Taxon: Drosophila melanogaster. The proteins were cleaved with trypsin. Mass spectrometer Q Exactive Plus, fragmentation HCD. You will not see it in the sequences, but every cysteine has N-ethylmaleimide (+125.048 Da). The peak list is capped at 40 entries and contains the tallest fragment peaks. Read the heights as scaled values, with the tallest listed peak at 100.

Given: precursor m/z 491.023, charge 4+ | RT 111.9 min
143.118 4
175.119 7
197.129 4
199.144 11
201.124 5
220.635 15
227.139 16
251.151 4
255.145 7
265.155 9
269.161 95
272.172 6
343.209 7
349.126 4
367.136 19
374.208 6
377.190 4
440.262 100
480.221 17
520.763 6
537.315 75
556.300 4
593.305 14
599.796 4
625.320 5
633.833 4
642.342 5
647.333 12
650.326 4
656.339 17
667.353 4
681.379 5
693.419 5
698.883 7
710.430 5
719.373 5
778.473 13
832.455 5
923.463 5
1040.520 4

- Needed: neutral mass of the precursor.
  1960.063 Da, calculated as (m/z − 1.00728) × 4.

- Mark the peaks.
  175.119,y1 +R
272.172,y2 +P
343.209,y3 +A
440.262,y4 +P
220.635,y4²⁺
537.315,y5 +P
269.161,y5²⁺
367.136,b3 +DNH
480.221,b4 +L
593.305,b5 +L
650.326,b6 +G
1040.520,b9 +KFD
520.763,b9²⁺
656.339,b12²⁺ +LTG
255.145,y2-NH3
349.126,b3-H2O
647.333,b12-H2O²⁺
251.151,int(HL)

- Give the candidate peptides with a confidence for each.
  DNHLLGKFDLTGIPPAPR
Assignment confidence: 99%

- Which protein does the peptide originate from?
  Endoplasmic reticulum chaperone BiP (Hsc70-3, P29844), residues 475 to 492; the same sequence is also encoded elsewhere (other genes: 1).